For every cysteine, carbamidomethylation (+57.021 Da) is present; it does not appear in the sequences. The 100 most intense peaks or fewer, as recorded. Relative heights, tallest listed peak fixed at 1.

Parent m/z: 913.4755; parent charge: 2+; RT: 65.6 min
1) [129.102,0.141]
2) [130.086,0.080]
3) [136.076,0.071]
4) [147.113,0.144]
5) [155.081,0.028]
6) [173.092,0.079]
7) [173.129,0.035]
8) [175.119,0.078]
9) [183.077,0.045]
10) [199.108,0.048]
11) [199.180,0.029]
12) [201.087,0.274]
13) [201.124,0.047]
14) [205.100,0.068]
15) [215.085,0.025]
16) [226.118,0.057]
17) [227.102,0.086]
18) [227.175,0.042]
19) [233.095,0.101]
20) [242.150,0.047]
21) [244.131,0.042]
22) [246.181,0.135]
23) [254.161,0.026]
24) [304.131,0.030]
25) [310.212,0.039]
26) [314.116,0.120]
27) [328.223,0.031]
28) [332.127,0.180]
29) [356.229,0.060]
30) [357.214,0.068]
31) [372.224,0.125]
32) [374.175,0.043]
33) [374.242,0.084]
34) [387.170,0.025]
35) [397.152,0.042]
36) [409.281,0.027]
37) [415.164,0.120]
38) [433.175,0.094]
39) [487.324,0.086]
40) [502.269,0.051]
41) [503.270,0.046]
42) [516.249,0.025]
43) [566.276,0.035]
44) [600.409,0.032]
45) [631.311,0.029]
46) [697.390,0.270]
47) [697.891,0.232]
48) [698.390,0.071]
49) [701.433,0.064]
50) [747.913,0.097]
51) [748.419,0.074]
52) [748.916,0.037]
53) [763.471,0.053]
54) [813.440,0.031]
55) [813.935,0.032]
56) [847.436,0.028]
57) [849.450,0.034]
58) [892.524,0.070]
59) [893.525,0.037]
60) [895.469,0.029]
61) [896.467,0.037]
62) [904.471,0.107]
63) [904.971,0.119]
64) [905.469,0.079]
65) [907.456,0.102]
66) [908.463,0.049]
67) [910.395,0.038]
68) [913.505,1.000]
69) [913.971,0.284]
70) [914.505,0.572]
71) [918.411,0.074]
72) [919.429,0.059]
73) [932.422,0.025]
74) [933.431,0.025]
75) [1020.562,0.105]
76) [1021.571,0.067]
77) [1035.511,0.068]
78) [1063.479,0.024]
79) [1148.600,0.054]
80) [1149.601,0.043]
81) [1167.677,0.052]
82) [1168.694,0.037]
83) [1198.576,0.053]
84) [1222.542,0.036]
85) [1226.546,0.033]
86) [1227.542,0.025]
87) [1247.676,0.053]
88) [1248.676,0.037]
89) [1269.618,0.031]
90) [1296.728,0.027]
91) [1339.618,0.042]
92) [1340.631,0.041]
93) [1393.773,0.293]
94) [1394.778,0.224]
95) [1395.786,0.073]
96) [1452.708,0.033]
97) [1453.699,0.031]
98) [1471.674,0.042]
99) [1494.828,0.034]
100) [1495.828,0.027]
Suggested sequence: EAMTPEFKEYIIQVK [secure]
Precursor error: +1.8 ppm
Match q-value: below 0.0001
From protein: Serine hydroxymethyltransferase (SHMT2, D8LFD6)
Taxon: Ectocarpus siliculosus
Precursor neutral mass: 1824.936 Da
Peak identities: y(11) at 1393.773 | b(2) at 201.087 | y(11)++ at 697.390 | y(11)++ isotope at 697.891 | y(11) isotope at 1394.778 | b(3) at 332.127 | y(1) at 147.113 | y(1)-H2O at 129.102 | y(2) at 246.181 | b(3)-H2O at 314.116 | b(4)-H2O at 415.164 | precursor-H2O++ isotope at 904.971 | precursor-H2O++ at 904.471 | MT internal at 233.095 | y(12)++ at 747.913 | b(4) at 433.175 | y(4) at 487.324 | PE internal at 227.102 | y(3) at 374.242 | y(1)-NH3 at 130.086 | a(2) at 173.092 | precursor-H2O++ 2nd isotope at 905.469 | y(12)++ isotope at 748.419 | y(11) 2nd isotope at 1395.786 | y(11)++ 2nd isotope at 698.390 | imm Y at 136.076 | y(3)-NH3 at 357.214 | MT-CO internal at 205.100 | y(3)-H2O at 356.229 | y(6) at 763.471 | y(9) at 1167.677 | PEFK internal at 502.269 | TP internal at 199.108 | IQ internal at 242.150 | b(2)-H2O at 183.077 | II internal at 227.175 | b(11) at 1339.618 | b(11) isotope at 1340.631 | y(12)++ 2nd isotope at 748.916 | y(12) at 1494.828 | b(10) at 1226.546 | b(12) at 1452.708 | y(13)++ isotope at 813.935 | y(5) at 600.409 | b(12) isotope at 1453.699 | y(13)++ at 813.440 | a(3) at 304.131 | II-CO internal at 199.180 | PEFKE internal at 631.311 | y(10) at 1296.728 | y(12) isotope at 1495.828 | MT-H2O internal at 215.085 | b(10) isotope at 1227.542 | b(9) at 1063.479

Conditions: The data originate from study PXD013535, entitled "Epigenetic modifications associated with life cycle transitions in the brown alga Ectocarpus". The sample derives from Ectocarpus siliculosus. Experimental condition: strain: Ec32; material: histones from isolated nuclei; extract: acid-extracted histones, SDS-PAGE gel band, protease digest. The proteins were cleaved with trypsin. The instrument was Q Exactive HF-X, and the fragmentation method was HCD.